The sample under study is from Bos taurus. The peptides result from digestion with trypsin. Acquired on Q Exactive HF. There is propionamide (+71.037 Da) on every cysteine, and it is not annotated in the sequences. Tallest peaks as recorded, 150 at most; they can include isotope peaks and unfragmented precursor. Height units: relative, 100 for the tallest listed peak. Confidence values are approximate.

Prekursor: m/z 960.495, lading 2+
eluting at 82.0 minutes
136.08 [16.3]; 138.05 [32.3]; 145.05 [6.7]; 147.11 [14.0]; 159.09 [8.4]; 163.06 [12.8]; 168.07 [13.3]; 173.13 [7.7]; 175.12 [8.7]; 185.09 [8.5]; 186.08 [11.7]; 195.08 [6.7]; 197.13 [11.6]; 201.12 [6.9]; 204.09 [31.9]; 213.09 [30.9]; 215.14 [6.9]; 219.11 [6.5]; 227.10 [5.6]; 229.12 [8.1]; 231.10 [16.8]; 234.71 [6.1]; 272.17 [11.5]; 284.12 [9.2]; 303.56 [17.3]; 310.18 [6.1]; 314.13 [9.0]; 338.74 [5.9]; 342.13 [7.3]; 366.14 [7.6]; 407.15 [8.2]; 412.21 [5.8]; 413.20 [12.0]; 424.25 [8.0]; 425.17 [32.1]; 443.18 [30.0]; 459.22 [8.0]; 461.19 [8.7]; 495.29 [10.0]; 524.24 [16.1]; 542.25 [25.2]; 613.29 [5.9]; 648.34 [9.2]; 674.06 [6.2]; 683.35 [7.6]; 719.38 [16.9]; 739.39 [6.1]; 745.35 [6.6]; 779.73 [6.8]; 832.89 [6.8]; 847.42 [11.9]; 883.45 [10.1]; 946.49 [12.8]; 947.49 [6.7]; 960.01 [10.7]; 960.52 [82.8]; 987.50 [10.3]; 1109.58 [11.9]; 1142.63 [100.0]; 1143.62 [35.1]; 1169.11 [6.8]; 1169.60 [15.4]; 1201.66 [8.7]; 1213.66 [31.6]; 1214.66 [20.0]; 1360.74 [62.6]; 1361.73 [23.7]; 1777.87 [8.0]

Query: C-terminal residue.
K (lysine).

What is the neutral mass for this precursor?
1918.975 Da [(m/z − 1.00728) × 2].

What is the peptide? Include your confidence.
ETETVFAPVVQAGMEALK 99%

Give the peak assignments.
147.11 [y1] | 173.13 [TV-CO internal] | 197.13 [PV internal] | 201.12 [TV internal] | 213.09 [b2-H2O] | 219.11 [FA internal] | 231.10 [b2] | 342.13 [b3-H2O] | 443.18 [b4-H2O] | 461.19 [b4] | 495.29 [PVVQA internal] | 542.25 [b5-H2O] | 648.34 [y6] | 719.38 [y7] | 847.42 [y8] | 946.49 [y9] | 947.49 [y9 iso1] | 1142.63 [y11] | 1143.62 [y11 iso1] | 1213.66 [y12] | 1214.66 [y12 iso1] | 1360.74 [y13] | 1361.73 [y13 iso1]